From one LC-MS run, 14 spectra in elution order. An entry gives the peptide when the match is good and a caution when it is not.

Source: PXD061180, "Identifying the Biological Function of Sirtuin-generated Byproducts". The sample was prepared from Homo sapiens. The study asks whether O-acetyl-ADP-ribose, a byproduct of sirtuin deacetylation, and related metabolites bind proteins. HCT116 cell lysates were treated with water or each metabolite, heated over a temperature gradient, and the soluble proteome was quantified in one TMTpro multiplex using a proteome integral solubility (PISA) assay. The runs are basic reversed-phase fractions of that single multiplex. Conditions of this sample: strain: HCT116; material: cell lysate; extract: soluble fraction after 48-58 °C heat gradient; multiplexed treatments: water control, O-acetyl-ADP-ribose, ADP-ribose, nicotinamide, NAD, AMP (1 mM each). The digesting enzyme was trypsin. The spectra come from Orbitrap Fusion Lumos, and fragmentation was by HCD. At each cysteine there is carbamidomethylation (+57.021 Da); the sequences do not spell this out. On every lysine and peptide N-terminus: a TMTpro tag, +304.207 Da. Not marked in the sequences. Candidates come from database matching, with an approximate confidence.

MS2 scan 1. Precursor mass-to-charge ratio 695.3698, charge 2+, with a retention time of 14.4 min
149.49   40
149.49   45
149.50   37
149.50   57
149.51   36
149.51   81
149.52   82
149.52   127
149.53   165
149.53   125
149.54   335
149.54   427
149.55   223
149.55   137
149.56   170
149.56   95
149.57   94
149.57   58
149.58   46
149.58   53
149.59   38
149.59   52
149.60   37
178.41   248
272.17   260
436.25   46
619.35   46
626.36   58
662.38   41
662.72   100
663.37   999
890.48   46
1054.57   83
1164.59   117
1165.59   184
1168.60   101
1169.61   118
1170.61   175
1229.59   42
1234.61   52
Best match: unidentified

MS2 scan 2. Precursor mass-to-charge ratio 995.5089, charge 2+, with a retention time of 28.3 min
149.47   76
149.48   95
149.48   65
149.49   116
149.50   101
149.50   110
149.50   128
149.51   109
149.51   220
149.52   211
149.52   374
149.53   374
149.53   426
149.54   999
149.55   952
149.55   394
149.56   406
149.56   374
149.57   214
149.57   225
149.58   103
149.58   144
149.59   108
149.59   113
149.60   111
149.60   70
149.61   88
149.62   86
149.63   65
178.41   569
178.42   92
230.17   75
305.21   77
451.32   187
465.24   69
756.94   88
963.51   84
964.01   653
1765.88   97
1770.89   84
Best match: not identified

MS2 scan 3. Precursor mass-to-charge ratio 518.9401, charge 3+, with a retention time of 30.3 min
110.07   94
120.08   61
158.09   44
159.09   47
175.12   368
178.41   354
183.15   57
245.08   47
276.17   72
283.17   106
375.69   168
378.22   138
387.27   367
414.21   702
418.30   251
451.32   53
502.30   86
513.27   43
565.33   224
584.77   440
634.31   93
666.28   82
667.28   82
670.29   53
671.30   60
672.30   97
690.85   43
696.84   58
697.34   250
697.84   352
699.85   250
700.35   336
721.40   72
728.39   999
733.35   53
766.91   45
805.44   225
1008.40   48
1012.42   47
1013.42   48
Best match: LNGTDPEDVIR, carrying a sodium ion in place of a proton (+21.982 Da) at an undetermined site
Confidence: 0.90
Ions assigned: 728.39 -> y6, 175.12 -> y1, 387.27 -> y3, 418.30 -> b1, 502.30 -> y4, 158.09 -> y1-NH3, 513.27 -> precursor-NH3^3

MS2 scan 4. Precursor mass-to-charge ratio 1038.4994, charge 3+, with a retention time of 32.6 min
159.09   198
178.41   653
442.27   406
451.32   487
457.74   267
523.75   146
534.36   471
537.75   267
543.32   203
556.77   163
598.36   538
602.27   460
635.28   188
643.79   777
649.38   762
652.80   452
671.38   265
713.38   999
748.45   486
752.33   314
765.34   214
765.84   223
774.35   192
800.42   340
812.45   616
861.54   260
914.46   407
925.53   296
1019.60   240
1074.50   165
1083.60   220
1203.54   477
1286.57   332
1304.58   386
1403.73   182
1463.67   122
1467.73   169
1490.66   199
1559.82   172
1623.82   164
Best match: HTQENCETWGVN(-nh3)GETGTLVDM(ox)K
Confidence: 0.70
Also possible: something unlisted 0.30
Ions assigned: 713.38 -> y3, 643.79 -> b8-H2O^2, 649.38 -> y3-CH4SO, 812.45 -> y4, 598.36 -> y2, 451.32 -> y1, 748.45 -> y4-CH4SO, 1203.54 -> b7, 534.36 -> y2-CH4SO, 602.27 -> b7^2, 652.80 -> b8^2, 914.46 -> b5, 442.27 -> b1, 1304.58 -> b8, 800.42 -> b4, 1286.57 -> b8-H2O, 925.53 -> y5, 457.74 -> b5^2, 537.75 -> b6^2, 671.38 -> b3, 861.54 -> y5-CH4SO, 1019.60 -> y7-CH4SO, 765.84 -> b10-H2O^2 M+1, 1083.60 -> y7, 765.34 -> b10-H2O^2, 543.32 -> b2, 1490.66 -> b9, 159.09 -> W immonium, 774.35 -> b10^2, 1403.73 -> y11-CH4SO, 1559.82 -> y13-CH4SO, 1467.73 -> y11, 1074.50 -> b6, 1623.82 -> y13

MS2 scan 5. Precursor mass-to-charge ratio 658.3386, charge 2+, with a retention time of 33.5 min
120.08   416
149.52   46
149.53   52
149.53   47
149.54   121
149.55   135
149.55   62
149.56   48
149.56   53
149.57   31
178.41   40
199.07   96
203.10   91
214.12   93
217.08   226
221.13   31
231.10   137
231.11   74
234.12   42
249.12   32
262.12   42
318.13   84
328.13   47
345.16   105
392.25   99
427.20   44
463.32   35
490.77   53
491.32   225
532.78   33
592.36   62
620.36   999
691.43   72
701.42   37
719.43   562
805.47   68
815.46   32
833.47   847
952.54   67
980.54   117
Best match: SVEVNFTES
Confidence: 0.99
Mass error: -0.1 ppm
Share of listed intensity explained: 82%
Specificity: one end was not made by the enzyme
Ions assigned: 620.36 -> b3, 833.47 -> b5, 719.43 -> b4, 120.08 -> F immonium, 217.08 -> y2-H2O, 491.32 -> b2, 231.10 -> TE internal, 980.54 -> b6, 392.25 -> b1, 214.12 -> VN internal, 203.10 -> TE-CO internal, 318.13 -> y3-H2O, 231.11 -> FT-H2O internal, 691.43 -> a4, 805.47 -> a5, 952.54 -> a6, 592.36 -> a3, 234.12 -> NF-CO internal, 262.12 -> NF internal, 701.42 -> b4-H2O, 463.32 -> a2, 249.12 -> FT internal, 815.46 -> b5-H2O, 221.13 -> FT-CO internal

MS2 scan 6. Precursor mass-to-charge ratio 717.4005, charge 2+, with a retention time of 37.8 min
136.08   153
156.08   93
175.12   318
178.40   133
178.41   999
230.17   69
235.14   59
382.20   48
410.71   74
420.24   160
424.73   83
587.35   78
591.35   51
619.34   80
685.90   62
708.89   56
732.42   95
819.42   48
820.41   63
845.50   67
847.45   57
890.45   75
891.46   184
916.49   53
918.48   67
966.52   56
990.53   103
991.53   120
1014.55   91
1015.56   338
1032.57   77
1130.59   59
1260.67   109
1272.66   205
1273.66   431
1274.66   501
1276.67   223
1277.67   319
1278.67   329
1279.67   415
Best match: DVAGAEALLDR
Confidence: 0.65
Also possible: something unlisted 0.35
Ions assigned: 175.12 -> y1, 420.24 -> b1, 1014.55 -> y10, 587.35 -> y5, 918.48 -> b7, 847.45 -> b6

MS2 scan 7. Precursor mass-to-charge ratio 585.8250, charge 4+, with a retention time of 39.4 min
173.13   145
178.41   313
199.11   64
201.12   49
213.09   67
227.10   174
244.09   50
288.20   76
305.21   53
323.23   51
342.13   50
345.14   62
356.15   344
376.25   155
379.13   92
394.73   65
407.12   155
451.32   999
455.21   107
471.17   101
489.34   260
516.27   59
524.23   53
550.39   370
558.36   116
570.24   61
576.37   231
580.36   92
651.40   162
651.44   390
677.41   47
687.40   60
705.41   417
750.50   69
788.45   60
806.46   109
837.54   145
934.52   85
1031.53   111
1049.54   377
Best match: ALSETQDPEEVSVTVK
Confidence: 0.99
Mass error: -0.4 ppm
Share of listed intensity explained: 82%
Specificity: one end was not made by the enzyme
Ions assigned: 451.32 -> y1, 705.41 -> b4, 651.44 -> y3, 1049.54 -> b7, 550.39 -> y2, 356.15 -> PEE internal, 489.34 -> b2, 576.37 -> b3, 227.10 -> PE internal, 376.25 -> b1, 173.13 -> LS-CO internal, 837.54 -> y5, 558.36 -> b3-H2O, 1031.53 -> b7-H2O, 806.46 -> b5, 455.21 -> PEEV internal, 471.17 -> DPEE internal, 934.52 -> b6, 750.50 -> y4, 213.09 -> DP internal, 199.11 -> PE-CO internal, 345.14 -> TQD internal, 788.45 -> b5-H2O, 687.40 -> b4-H2O, 305.21 -> tag ion, 244.09 -> QD internal, 342.13 -> DPE internal, 201.12 -> LS internal, 677.41 -> a4

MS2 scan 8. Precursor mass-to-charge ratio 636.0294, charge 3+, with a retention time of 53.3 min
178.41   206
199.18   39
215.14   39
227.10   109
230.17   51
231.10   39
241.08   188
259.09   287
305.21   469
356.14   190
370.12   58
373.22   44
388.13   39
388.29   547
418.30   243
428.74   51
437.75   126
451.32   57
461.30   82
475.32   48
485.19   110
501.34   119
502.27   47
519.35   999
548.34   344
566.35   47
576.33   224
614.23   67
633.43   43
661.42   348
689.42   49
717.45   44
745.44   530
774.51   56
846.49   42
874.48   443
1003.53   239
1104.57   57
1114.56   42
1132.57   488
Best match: LTPEEEEILN(-nh3)K
Confidence: 0.75
Also possible: something unlisted 0.25
Ions assigned: 519.35 -> b2, 745.44 -> b4, 1132.57 -> b7, 305.21 -> tag ion, 874.48 -> b5, 661.42 -> y3, 548.34 -> y2, 259.09 -> EE internal, 418.30 -> b1, 1003.53 -> b6, 356.14 -> PEE internal, 241.08 -> EE-H2O internal, 501.34 -> b2-H2O, 485.19 -> PEEE internal, 227.10 -> PE internal, 614.23 -> PEEEE internal, 370.12 -> EEE-H2O internal, 451.32 -> y1, 1104.57 -> a7, 774.51 -> y4, 717.45 -> a4, 846.49 -> a5, 1114.56 -> b7-H2O, 231.10 -> EE-CO internal, 388.13 -> EEE internal

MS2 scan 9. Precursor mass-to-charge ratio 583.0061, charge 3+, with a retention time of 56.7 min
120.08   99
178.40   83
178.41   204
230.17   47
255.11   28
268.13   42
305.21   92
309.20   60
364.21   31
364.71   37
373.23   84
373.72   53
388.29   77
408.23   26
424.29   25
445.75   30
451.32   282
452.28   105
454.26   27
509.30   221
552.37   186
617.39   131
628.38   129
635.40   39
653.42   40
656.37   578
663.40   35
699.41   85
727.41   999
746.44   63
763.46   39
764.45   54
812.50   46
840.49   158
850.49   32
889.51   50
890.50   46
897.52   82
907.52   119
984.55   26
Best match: FGFAIGSQT(-h2o)TK
Confidence: 0.80
Also possible: something unlisted 0.20
Ions assigned: 727.41 -> b4, 656.37 -> b3, 451.32 -> y1, 509.30 -> b2, 552.37 -> y2, 840.49 -> b5, 617.39 -> y3-H2O, 628.38 -> a3, 907.52 -> y6, 452.28 -> b1, 120.08 -> F immonium, 305.21 -> tag ion, 699.41 -> a4, 373.23 -> y4-H2O^2, 897.52 -> b6, 746.44 -> y4-NH3, 309.20 -> y3-H2O^2, 373.72 -> y4-NH3^2, 889.51 -> y6-H2O, 812.50 -> a5, 890.50 -> y6-NH3, 635.40 -> y3, 763.46 -> y4, 850.49 -> y5, 445.75 -> y6-NH3^2, 454.26 -> y6^2, 984.55 -> b7, 424.29 -> a1

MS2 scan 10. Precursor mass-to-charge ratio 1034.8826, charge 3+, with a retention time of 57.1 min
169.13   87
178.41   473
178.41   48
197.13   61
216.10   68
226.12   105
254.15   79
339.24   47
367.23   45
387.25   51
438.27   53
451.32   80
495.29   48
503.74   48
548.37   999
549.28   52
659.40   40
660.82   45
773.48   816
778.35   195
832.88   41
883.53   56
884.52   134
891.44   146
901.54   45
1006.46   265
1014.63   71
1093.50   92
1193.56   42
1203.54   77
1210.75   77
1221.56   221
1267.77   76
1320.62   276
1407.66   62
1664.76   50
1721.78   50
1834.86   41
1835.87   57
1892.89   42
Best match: EDNDLDSQVSQEGLGPVLQPQPK picked at isotope +1
Confidence: 0.99
Share of listed intensity explained: 84%
Ions assigned: 548.37 -> y2, 773.48 -> y4, 1320.62 -> b9, 1006.46 -> b6, 1221.56 -> b8, 778.35 -> b4, 891.44 -> b5, 884.52 -> y5-NH3, 226.12 -> QP internal, 1093.50 -> b7, 169.13 -> PV-CO internal, 451.32 -> y1, 254.15 -> GPV internal, 1203.54 -> b8-H2O, 1210.75 -> y8, 1267.77 -> y9, 1014.63 -> y6, 216.10 -> SQ internal, 1407.66 -> b10, 197.13 -> PV internal, 1835.87 -> b14 M+1, 438.27 -> PVLQ internal, 549.28 -> b2, 387.25 -> y4^2, 1721.78 -> b13, 1664.76 -> b12, 901.54 -> y5, 367.23 -> LGPV internal, 1193.56 -> a8, 1834.86 -> b14, 659.40 -> y3-NH3

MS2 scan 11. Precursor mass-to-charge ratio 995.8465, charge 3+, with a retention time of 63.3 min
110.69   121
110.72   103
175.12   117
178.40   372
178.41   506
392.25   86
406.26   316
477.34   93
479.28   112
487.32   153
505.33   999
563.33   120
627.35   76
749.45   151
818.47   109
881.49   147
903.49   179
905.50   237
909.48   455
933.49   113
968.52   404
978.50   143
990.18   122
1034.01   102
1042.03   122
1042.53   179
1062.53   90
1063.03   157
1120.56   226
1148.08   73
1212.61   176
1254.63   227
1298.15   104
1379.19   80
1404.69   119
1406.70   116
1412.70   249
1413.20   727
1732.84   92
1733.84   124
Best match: SSPQAQPPRPAELSDEEVAELFQR
Confidence: 0.90
Mass error: +0.4 ppm
Share of listed intensity explained: 23%
Specificity: one end was not made by the enzyme
Ions assigned: 1120.56 -> y9, 903.49 -> b6, 1042.53 -> y18^2 M+1, 1063.03 -> b17^2 M+1, 1733.84 -> y15 M+1, 1042.03 -> y18^2, 990.18 -> precursor-NH3^3, 563.33 -> y4, 175.12 -> y1, 933.49 -> b15^2, 479.28 -> b2, 1732.84 -> y15, 1062.53 -> b17^2, 392.25 -> b1, 627.35 -> b9^2

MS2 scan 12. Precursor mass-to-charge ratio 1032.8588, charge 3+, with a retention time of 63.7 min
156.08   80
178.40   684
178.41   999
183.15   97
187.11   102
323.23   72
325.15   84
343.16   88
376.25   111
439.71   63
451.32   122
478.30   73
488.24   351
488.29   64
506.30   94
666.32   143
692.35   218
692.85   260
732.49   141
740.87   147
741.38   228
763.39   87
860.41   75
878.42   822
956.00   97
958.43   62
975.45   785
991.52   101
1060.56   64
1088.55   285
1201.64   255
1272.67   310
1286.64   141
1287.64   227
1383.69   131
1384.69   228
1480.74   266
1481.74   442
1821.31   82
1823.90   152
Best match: AGSNEDPILAPSGTPPPTIPPDETFGGR picked at isotope +2
Confidence: 0.90
Share of listed intensity explained: 53%
Ions assigned: 878.42 -> b6, 1481.74 -> y14 M+1, 1272.67 -> b10, 1088.55 -> b8, 1480.74 -> y14, 692.85 -> y13^2 M+1, 1201.64 -> b9, 741.38 -> y14^2 M+1, 1384.69 -> y13 M+1, 1287.64 -> y12 M+1, 692.35 -> y13^2, 740.87 -> y14^2, 666.32 -> y6, 1286.64 -> y12, 1383.69 -> y13, 376.25 -> b1, 506.30 -> PPPTI internal, 343.16 -> PSGT internal, 763.39 -> b5, 325.15 -> y6-NH3^2, 860.41 -> b6-H2O, 1060.56 -> y21^2

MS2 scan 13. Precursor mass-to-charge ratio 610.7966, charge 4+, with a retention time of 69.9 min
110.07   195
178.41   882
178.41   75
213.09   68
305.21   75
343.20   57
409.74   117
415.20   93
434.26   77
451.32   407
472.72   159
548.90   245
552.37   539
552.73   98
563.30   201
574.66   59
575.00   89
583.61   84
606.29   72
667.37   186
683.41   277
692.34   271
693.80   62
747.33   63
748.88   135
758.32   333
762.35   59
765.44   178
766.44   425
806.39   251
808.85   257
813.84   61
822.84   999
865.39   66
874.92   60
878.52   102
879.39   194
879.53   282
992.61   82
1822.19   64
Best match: EEEHDCFLEEIMTK + a sodium ion in place of a proton (+21.982 Da) (site open)
Confidence: 0.90
Ions assigned: 822.84 -> b10^2, 552.37 -> y2, 451.32 -> y1, 683.41 -> y3, 692.34 -> b3, 806.39 -> y10^2, 563.30 -> b2, 110.07 -> H immonium, 879.39 -> b11^2, 472.72 -> b5^2, 748.88 -> y9^2, 552.73 -> b6^2, 415.20 -> b4^2, 583.61 -> y11^3, 434.26 -> b1, 305.21 -> tag ion, 606.29 -> precursor-H2O^4, 747.33 -> b9^2, 813.84 -> b10-H2O^2, 874.92 -> y11^2

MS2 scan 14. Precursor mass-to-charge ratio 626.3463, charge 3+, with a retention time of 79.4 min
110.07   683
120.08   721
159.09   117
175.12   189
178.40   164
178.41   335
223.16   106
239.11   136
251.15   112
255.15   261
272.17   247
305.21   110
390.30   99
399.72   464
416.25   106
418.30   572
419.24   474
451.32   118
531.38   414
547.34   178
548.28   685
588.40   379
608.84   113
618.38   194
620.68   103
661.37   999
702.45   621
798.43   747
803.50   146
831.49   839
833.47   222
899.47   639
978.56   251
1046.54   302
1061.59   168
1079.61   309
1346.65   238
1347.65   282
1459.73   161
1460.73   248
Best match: LLGNEFTHLEFPR
Confidence: 0.99
Mass error: +0.2 ppm
Share of listed intensity explained: 89%
Specificity: one end was not made by the enzyme
Ions assigned: 661.37 -> y5, 831.49 -> b5, 798.43 -> y6, 120.08 -> F immonium, 548.28 -> y4, 110.07 -> H immonium, 899.47 -> y7, 702.45 -> b4, 418.30 -> b1, 419.24 -> y3, 399.72 -> y6^2, 531.38 -> b2, 588.40 -> b3, 1079.61 -> b7, 1046.54 -> y8, 1347.65 -> y11 M+1, 255.15 -> y2-NH3, 978.56 -> b6, 1460.73 -> y12 M+1, 272.17 -> y2, 1346.65 -> y11, 175.12 -> y1, 1061.59 -> b7-H2O, 1459.73 -> y12, 803.50 -> a5, 239.11 -> TH internal, 608.84 -> b8^2, 251.15 -> HL internal, 305.21 -> tag ion, 223.16 -> HL-CO internal, 620.68 -> precursor-NH3^3, 390.30 -> a1